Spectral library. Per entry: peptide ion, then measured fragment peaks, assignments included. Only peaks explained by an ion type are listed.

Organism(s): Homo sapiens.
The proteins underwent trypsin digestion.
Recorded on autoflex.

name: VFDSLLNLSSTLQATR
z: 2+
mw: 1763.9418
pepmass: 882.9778
peaks:
  - [219.146, 9, "a2"]
  - [347.199, 15, "y3"]
  - [362.169, 17, "b3"]
  - [449.195, 10, "b4"]
  - [475.263, 9, "y4"]
  - [534.293, 21, "a5"]
  - [544.277, 17, "b5-H2O"]
  - [562.282, 35, "b5"]
  - [588.348, 9, "y5"]
  - [675.373, 15, "b6"]
  - [689.390, 20, "y6"]
  - [761.416, 9, "a7"]
  - [772.396, 46, "b7-NH3"]
  - [776.424, 45, "y7"]
  - [789.417, 9, "b7"]
  - [863.454, 100, "y8"]
  - [874.459, 19, "prec-NH3++"]
  - [902.495, 40, "b8"]
  - [976.543, 58, "y9"]
  - [1073.554, 12, "y10-NH3"]
  - [1090.586, 81, "y10"]
  - [1203.666, 31, "y11"]
How sure: 0.99